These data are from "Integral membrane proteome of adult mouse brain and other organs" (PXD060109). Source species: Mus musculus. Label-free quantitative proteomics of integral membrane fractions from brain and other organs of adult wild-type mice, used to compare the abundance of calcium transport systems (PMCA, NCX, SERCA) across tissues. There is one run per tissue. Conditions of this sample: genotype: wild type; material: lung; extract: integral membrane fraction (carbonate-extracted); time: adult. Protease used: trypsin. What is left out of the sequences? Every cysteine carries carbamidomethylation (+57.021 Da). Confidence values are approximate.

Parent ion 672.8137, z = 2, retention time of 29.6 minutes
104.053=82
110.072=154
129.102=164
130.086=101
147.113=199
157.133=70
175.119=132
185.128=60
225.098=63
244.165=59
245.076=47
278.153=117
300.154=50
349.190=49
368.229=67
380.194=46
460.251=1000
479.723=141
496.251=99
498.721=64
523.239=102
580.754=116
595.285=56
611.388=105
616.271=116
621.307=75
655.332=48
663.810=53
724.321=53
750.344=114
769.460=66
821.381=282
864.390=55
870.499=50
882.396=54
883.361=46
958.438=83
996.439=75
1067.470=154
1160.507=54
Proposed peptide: LADSHAESANAMK (0.99)
Modified residues: none
Theoretical neutral mass: 1343.6140 Da
Precursor mass error: -0.8 ppm
Backbone bonds with an ion: 11 of 12
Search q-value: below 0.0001
Protein: Laminin subunit gamma-2 (Lamc2, G5E874)
Protein's organism: Mus musculus
Identified fragments: {"104.053": "imm(M)", "110.072": "imm(H)", "129.102": "y(1)-H2O", "130.086": "y(1)-NH3", "147.113": "y(1)", "157.133": "a(2)", "185.128": "b(2)", "225.098": "internal SH", "278.153": "y(2)", "300.154": "b(3)", "349.190": "y(3)", "479.723": "y(9)²⁺", "498.721": "b(10)²⁺", "523.239": "y(10)²⁺", "580.754": "y(11)²⁺", "595.285": "b(6)", "616.271": "y(12)²⁺", "621.307": "y(6)", "663.810": "p-H2O²⁺", "724.321": "b(7)", "750.344": "y(7)", "821.381": "y(8)", "864.390": "b(9)-H2O", "882.396": "b(9)", "958.438": "y(9)", "996.439": "b(10)", "1067.470": "b(11)", "1160.507": "y(11)"}